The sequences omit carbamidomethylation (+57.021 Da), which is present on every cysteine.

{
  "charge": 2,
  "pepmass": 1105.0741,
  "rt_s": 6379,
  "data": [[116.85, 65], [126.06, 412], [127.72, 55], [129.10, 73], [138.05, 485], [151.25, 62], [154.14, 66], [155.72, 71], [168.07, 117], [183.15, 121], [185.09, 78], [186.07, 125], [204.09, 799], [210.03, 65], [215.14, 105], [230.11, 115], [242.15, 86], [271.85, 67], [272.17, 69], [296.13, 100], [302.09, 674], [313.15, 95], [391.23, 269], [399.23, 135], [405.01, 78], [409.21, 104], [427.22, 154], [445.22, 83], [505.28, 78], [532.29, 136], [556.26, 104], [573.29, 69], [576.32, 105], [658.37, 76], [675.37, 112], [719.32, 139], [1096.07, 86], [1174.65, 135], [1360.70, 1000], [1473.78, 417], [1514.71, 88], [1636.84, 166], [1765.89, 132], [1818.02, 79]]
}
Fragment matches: y1-H2O = 129.10, int. TI = 215.14, b2 = 230.11, b3-H2O = 313.15, y3 = 391.23, int. GELV = 399.23, b4-NH3 = 427.22, int. TTIE = 445.22, y4 = 505.28, b5-NH3 = 556.26, b5 = 573.29, y5 = 576.32, y6-NH3 = 658.37, y6 = 675.37, b6-NH3 = 719.32, precursor-H2O^2 = 1096.07, y11 = 1174.65, y13 = 1360.70, y14 = 1473.78, y15 = 1636.84, y16 = 1765.89
Peptide candidates:
  QTTIEYIGETGELVVANPFK, 0.99
Modifications: none
Theoretical neutral mass: 2208.1314 Da
Explained intensity: 48%
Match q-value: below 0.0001
Observed mass: 2208.134 Da

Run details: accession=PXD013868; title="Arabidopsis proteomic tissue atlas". The sample material stems from Arabidopsis thaliana. The digesting enzyme was trypsin. The mass spectrometer used was Q Exactive HF, with HCD as the fragmentation method.